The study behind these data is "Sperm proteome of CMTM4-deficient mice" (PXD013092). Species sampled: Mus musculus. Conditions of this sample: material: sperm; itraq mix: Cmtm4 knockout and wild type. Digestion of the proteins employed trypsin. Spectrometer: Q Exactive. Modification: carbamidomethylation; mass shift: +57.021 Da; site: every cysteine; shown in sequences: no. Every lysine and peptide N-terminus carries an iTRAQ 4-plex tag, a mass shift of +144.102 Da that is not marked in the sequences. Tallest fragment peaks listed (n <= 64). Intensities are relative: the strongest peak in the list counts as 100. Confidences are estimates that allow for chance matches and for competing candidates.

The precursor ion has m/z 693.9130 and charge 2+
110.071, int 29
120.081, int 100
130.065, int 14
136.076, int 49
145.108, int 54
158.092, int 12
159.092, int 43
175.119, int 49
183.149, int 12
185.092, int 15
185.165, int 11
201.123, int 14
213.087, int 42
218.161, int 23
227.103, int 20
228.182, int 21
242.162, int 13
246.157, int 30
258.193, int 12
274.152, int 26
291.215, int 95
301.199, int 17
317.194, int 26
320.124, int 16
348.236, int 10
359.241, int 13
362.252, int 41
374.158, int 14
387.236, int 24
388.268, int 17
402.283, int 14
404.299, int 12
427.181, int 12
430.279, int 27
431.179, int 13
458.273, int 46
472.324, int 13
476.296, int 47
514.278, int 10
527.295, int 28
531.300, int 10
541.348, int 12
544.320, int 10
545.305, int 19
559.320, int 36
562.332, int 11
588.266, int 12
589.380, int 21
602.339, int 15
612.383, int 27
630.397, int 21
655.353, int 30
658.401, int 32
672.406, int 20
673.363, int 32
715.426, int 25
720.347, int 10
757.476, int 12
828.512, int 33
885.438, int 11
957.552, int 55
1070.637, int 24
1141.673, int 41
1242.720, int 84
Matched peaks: 145.108 intact tag, 158.092 y_1-NH3, 159.092 Imm-W, 175.119 y_1, 218.161 a_1, 246.157 b_1, 317.194 b_2, 402.283 a_3, 430.279 b_3, 514.278 y_4-NH3, 531.300 y_4, 559.320 b_4, 562.332 y_10-H2O++, 602.339 y_5, 672.406 b_5, 715.426 y_6, 828.512 y_7, 957.552 y_8, 1070.637 y_9, 1141.673 y_10
Peptide matches:
1. TAIEILAWGLR (secure)
Modified residues: only the fixed ones
Error: -2.8 ppm
Explained intensity: 33%
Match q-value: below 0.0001
Residues whose order the peaks leave open: W8-L10